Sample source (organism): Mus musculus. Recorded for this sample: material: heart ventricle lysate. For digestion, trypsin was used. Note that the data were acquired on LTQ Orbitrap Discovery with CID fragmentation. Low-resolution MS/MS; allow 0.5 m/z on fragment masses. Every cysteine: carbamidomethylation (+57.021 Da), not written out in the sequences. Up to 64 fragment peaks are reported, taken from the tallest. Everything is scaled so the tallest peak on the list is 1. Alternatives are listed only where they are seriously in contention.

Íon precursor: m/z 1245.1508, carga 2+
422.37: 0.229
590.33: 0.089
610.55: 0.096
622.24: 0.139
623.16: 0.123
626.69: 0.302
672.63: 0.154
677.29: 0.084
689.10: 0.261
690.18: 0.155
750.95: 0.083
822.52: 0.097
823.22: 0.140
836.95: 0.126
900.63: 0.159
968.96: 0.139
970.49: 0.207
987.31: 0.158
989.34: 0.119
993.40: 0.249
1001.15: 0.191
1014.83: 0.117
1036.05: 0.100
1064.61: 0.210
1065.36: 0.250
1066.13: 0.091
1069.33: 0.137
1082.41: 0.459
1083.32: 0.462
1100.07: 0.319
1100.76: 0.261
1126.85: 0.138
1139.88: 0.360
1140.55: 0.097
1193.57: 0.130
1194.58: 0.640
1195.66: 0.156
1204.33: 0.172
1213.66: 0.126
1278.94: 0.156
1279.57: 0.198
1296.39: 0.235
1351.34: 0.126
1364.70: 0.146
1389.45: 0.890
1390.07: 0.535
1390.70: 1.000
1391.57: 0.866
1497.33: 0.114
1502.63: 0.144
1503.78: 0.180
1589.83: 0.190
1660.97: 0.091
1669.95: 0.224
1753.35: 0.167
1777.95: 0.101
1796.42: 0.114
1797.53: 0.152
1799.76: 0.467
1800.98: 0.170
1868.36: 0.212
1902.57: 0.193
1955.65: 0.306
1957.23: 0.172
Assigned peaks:
ion	m/z
y3 +SCR	422.37
y5 +SI	622.24
y9	993.40
y11 +SL	1193.57
y13 +PV	1389.45
y14 +L	1502.63
y15 +S	1589.83
y17 +PL	1799.76
b8	900.63
b10 +SL	1100.76
b9-17	970.49
Candidate: VLM(ox)TQTPLSLPVSLGDQASISCR
Confidence in the match: 99%
Modifications: oxidation on M3
Formula: C105H181N29O36S2
Theoretical neutral mass: 2488.2665 Da
Precursor neutral mass: 2488.287 Da
Order not fixed by the main ion series: V1-T6, P7-L8, P11-V12, S13-L14, G15-A18, S19-I20, S21-R23